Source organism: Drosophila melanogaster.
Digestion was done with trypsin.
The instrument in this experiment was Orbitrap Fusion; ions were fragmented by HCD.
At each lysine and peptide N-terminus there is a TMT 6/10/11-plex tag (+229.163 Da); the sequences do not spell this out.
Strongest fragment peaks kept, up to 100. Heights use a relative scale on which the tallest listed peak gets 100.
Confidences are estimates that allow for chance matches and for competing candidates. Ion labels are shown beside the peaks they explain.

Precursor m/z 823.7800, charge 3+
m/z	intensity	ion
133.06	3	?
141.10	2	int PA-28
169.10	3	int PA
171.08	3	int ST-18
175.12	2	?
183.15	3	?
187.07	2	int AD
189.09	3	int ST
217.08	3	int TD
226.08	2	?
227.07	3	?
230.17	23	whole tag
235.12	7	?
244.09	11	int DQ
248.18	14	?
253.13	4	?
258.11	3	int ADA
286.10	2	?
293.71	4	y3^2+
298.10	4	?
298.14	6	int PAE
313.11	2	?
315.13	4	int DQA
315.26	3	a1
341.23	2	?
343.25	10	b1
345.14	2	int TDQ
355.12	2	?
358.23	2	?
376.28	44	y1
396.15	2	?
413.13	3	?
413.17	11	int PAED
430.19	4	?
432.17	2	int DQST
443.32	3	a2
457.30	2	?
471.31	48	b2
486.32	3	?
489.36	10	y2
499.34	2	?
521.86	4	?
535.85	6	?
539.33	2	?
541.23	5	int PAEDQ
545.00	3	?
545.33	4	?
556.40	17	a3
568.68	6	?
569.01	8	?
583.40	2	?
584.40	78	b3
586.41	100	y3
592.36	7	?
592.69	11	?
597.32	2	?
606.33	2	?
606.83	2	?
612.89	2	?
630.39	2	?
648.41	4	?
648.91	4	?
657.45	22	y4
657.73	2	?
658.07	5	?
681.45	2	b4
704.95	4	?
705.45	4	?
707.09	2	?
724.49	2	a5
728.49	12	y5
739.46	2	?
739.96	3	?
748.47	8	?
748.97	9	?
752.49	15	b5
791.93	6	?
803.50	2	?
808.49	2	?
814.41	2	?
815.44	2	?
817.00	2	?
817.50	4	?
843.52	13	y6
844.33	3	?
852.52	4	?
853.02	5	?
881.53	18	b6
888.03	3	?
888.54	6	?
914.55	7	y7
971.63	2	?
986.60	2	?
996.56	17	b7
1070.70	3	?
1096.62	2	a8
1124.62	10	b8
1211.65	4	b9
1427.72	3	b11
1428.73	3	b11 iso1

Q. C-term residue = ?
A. Lysine, symbol K.

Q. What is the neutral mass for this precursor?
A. Evaluating 3 × (m/z − 1.00728) gives 2468.318 Da.

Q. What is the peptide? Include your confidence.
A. LQIPAEDQSTDQADAAPIK [very high, 99%]

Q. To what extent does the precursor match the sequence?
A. Expected m/z 823.7794; deviation +0.7 ppm.

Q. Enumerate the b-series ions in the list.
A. b1, b2, b3, b4, b5, b6, b7, b8, b9 and b11.

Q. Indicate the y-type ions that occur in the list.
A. y1, y2, y3, y4, y5, y6 and y7.